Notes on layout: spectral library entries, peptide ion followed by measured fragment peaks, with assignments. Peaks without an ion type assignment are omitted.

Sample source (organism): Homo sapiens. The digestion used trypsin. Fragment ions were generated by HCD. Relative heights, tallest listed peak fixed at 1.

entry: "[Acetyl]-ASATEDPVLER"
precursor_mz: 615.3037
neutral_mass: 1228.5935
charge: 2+
mz: [102.0552, 114.0552, 131.0814, 141.0656, 159.0764, 173.0922, 175.1187, 183.0763, 197.1284, 201.0865, 203.1031, 213.0862, 231.0977, 242.1131, 254.1132, 260.1255, 272.1237, 304.1615, 307.1867, 328.1125, 346.1232, 355.1606, 364.6998, 373.1721, 417.2442, 484.2037, 506.2574, 549.7745, 596.3388, 613.3660, 728.3929, 839.4208, 857.4351, 958.4822, 1029.5103]
RelativeIntensity: [0.032, 0.037, 0.042, 0.024, 0.039, 0.035, 0.203, 0.174, 0.026, 0.141, 0.035, 0.038, 0.031, 0.077, 0.233, 0.041, 0.130, 0.055, 0.038, 0.029, 0.050, 0.111, 0.024, 0.054, 0.077, 0.028, 0.043, 0.029, 0.030, 1.000, 0.369, 0.026, 0.182, 0.287, 0.036]
label: ["Imm-E", "b1", "internal SA-CO", "internal SA-H2O", "internal SA", "a2", "y1", "b2-H2O", "internal PV", "b2", "internal TE-CO", "internal DP", "internal TE", "internal SAT-H2O", "b3-H2O", "internal SAT", "b3", "y2", "y5++", "internal TED-H2O", "internal TED", "b4-H2O", "y6++", "b4", "y3", "b5-H2O", "y9-H2O++", "y10-H2O++", "y5-NH3", "y5", "y6", "y7-H2O", "y7", "y8", "y9"]
Chance of being right: 99%

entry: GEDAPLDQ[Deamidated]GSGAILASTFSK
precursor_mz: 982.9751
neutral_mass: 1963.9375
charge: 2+
mz: [147.1125, 183.1479, 187.0703, 211.1431, 234.1438, 245.0776, 302.0966, 326.1694, 381.2104, 470.1819, 569.2900, 640.3270, 753.4102, 796.9069, 832.4305, 866.4924, 994.5536, 1081.5848, 1138.6100, 1267.6500, 1382.6697, 1592.8075]
RelativeIntensity: [0.035, 0.062, 0.118, 0.057, 0.078, 0.051, 0.511, 0.299, 0.091, 0.055, 0.340, 0.327, 0.333, 1.000, 0.117, 0.110, 0.243, 0.223, 0.469, 0.229, 0.421, 0.267]
label: ["y1", "internal PL-CO", "b2", "internal PL", "y2", "internal ED", "b3", "internal PLD", "y3", "b5", "y5", "y6", "y7", "y16++", "y17++", "y8", "y10", "y11", "y12", "y13", "y14", "y16"]
Chance of being right: 99%

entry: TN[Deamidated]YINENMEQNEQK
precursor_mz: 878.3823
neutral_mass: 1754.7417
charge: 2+
mz: [101.0712, 129.1022, 130.0861, 136.0756, 147.1125, 216.0973, 217.0818, 244.0921, 251.1019, 257.1604, 258.1426, 275.1707, 279.0978, 352.1493, 362.1324, 380.1454, 386.2047, 465.2337, 475.2174, 493.2299, 518.2578, 629.2906, 646.3146, 775.3585, 906.3923, 1020.4402, 1149.4827, 1263.5267, 1376.6041]
RelativeIntensity: [0.088, 0.194, 0.119, 1.000, 0.179, 0.168, 0.409, 0.177, 0.173, 0.110, 0.187, 0.131, 0.144, 0.534, 0.173, 0.607, 0.129, 0.184, 0.097, 0.099, 0.264, 0.141, 0.214, 0.325, 0.242, 0.318, 0.204, 0.525, 0.156]
label: ["Imm-Q", "y1-H2O", "y1-NH3", "Imm-Y", "y1", "internal NE-CO", "b2", "internal NE", "internal N[Deamidated]Y-CO", "y2-H2O", "y2-NH3", "y2", "internal N[Deamidated]Y", "a3", "b3-H2O", "b3", "y3-H2O", "a4", "b4-H2O", "b4", "y4", "y5-NH3", "y5", "y6", "y7", "y8", "y9", "y10", "y11"]
Chance of being right: 99%